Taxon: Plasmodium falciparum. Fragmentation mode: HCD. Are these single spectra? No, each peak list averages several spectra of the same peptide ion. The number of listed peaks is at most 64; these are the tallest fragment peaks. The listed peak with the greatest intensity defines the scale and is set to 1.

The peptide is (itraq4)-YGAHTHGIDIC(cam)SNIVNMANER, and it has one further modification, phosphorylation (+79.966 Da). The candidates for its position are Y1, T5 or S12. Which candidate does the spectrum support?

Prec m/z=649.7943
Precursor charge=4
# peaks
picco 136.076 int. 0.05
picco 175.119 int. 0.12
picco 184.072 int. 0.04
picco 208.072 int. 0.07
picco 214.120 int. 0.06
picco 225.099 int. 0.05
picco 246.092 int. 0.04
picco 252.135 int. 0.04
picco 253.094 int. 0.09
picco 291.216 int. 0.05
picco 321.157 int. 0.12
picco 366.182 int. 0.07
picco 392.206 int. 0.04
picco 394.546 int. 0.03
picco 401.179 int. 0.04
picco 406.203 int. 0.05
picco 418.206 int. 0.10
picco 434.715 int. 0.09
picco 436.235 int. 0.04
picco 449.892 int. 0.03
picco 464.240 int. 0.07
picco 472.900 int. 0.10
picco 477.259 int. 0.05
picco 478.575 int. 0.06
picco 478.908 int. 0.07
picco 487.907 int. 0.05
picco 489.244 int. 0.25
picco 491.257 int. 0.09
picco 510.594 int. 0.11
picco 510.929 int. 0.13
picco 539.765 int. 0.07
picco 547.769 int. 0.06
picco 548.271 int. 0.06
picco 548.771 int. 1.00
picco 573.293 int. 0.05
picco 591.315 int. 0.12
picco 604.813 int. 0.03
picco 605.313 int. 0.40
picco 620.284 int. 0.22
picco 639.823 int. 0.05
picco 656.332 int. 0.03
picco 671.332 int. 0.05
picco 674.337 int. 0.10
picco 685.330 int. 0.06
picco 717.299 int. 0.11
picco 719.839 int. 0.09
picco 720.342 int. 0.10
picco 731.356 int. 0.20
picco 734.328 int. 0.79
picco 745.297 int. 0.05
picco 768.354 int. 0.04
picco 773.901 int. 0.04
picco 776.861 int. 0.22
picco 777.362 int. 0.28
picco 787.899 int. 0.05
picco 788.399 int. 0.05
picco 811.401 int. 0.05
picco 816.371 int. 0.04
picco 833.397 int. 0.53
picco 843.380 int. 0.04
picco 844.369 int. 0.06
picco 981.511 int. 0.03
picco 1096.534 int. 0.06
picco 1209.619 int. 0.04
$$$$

The modification sits at S12, so the peptide is (itraq4)-YGAHTHGIDIC(cam)S(ph)NIVNMANER. Agreement with b9^2 at 548.771, b10^2 at 605.313 and b5 at 674.337 is found for S12 but not for T5. Fits S12, not Y1: b9^2 at 548.771, b10^2 at 605.313 and b5 at 674.337.

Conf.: confident
Annotated peaks: 136.076 imm(Y) | 175.119 y1 | 214.120 int(VN) | 246.092 int(NM) | 366.182 b9^3 | 401.179 y3-17 | 406.203 b6^2 | 418.206 y3 | 434.715 b7^2 | 436.235 b3 | 489.244 y4 | 491.257 b8^2 | 539.765 b9-18^2 | 548.771 b9^2 | 573.293 b4 | 605.313 b10^2 | 620.284 y5 | 656.332 b5-18 | 674.337 b5 | 685.330 b11^2 | 717.299 y6-17 | 719.839 b12-98^2 | 720.342 b12-98^2 iso1 | 734.328 y6 | 776.861 b13-98^2 | 777.362 b13-98^2 iso1 | 811.401 b6 | 816.371 y7-17 | 833.397 y7 | 981.511 b8 | 1096.534 b9 | 1209.619 b10